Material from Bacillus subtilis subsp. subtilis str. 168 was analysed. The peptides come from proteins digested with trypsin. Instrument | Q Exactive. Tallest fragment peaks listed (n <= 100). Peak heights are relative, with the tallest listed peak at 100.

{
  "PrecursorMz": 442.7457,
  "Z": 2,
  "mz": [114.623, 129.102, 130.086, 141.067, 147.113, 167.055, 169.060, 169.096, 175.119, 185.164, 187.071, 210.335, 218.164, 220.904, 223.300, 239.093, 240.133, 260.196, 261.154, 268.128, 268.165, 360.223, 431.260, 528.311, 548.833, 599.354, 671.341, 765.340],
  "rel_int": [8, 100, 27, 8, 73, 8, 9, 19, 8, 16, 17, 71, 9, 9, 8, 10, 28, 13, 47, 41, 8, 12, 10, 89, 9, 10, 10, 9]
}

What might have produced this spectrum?
EGVAPAVNK (99%)

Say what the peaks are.
129.102  y1-H2O+
130.086  y1-NH3+
147.113  y1+
169.060  b2-H2O+
169.096  int AP
187.071  b2+
240.133  int APA
261.154  y2+
268.128  b3-H2O+
268.165  int VAP
360.223  y3+
431.260  y4+
528.311  y5+
599.354  y6+